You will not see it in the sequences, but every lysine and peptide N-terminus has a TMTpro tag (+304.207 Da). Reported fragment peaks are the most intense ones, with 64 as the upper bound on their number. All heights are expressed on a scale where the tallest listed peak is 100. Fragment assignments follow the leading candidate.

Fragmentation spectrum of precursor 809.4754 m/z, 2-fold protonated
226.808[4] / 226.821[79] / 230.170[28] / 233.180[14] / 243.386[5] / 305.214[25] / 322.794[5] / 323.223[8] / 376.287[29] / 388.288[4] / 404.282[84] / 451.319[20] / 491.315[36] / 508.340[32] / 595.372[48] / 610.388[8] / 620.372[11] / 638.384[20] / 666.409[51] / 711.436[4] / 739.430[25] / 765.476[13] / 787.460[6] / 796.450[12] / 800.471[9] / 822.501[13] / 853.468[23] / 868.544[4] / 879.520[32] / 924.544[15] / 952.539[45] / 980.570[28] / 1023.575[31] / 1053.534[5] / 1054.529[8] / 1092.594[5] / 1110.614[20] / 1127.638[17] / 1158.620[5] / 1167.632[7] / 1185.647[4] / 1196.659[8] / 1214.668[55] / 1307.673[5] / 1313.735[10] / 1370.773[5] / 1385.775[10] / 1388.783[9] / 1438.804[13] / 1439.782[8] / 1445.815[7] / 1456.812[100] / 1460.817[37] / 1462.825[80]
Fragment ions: 451.32 = y1 | 508.34 = y2 | 595.37 = y3 | 666.41 = y4 | 765.48 = y5 | 822.50 = y6 | 879.52 = y7 | 980.57 = y8 | 1127.64 = y9 | 1214.67 = y10 | 404.28 = b1 | 491.32 = b2 | 638.38 = b3 | 739.43 = b4 | 796.45 = b5 | 853.47 = b6 | 952.54 = b7 | 1023.58 = b8 | 1110.61 = b9 | 1167.63 = b10 | 1196.66 = y10-H2O | 620.37 = b3-H2O | 1092.59 = b9-H2O | 376.29 = a1 | 610.39 = a3 | 711.44 = a4 | 924.54 = a7 | 800.47 = parent-H2O^2+ | 305.21 = whole tag
Putative IDs: {"VSFTGGVASGK": 0.99}
Modified residues: only the fixed ones; Elemental formula: C60[13C]14H122N14[15N]4O21; Explained intensity: 61%; Backbone bonds with an ion: 10 of 10; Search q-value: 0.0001; Order not fixed by the main ion series: none

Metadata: The proteins had been digested by trypsin. Measured on Orbitrap Fusion Lumos.